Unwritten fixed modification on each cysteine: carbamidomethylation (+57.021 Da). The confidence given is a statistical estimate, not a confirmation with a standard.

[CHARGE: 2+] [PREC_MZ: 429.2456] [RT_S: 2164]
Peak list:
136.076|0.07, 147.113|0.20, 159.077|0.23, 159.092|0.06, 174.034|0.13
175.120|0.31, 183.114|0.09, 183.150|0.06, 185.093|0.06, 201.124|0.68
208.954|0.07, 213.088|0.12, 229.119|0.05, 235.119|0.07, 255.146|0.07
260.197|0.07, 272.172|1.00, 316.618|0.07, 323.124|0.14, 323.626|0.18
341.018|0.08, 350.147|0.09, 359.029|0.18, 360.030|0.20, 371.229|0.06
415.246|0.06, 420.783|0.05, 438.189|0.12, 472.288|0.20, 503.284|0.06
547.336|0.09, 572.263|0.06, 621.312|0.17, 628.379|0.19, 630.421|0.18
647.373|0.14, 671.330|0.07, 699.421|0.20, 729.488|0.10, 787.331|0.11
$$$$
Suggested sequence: SAAGVSLPR [0.99]
Modified residues: none; Explained intensity: 36%; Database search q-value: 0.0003; From protein: Uncharacterized protein (CHLRE_12g545550v5, A0A2K3D6J3); Location: 12-20; Taxon: Chlamydomonas reinhardtii; Measured neutral mass: 856.477 Da; Order not fixed by the main ion series: S1-A2, G4-V5, S6-L7
Fragment annotation: 159.077 b2, 175.120 y1, 255.146 y2-NH3, 272.172 y2, 472.288 y4, 628.379 y6, 699.421 y7

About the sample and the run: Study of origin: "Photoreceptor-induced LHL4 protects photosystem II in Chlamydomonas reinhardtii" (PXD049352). Species sampled: Chlamydomonas reinhardtii. enzyme=trypsin. Spectrometer: Orbitrap Exploris 480.